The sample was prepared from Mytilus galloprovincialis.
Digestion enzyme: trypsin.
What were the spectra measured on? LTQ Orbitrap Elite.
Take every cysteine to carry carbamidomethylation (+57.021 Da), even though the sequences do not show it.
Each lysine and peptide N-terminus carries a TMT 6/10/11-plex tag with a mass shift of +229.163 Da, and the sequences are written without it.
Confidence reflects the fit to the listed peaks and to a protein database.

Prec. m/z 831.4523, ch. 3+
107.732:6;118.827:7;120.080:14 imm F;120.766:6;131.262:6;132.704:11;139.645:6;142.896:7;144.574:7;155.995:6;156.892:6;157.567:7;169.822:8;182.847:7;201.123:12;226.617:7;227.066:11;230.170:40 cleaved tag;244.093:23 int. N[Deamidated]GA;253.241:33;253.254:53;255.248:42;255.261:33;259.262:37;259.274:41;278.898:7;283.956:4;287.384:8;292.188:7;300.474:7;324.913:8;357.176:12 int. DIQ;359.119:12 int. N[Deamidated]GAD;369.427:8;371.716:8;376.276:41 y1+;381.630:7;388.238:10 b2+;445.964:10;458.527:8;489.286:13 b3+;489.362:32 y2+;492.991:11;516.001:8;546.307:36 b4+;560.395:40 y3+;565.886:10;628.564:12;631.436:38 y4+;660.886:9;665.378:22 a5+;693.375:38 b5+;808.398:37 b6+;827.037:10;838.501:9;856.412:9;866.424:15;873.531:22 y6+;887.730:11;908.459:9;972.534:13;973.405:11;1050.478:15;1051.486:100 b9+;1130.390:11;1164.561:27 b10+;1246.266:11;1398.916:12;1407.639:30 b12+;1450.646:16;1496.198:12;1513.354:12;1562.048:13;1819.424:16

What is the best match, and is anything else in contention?
GTTGFN[Deamidated]GADIQDLVNQAALK
Match confidence: 0.99
Not ruled out: none

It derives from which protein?
ATP-dependent metalloprotease (MGAL_10B086135, A0A8B6BGL9), residues 489 to 508 (not unique: other genes encoding it, 1).

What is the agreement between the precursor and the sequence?
A theoretical m/z of 831.4514 puts the error at +1.1 ppm.

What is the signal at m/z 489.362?
The signal at m/z 489.362 is annotated y2+: the last 2 residues (LK), charge 1+.

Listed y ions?
y1, y2, y3, y4 and y6.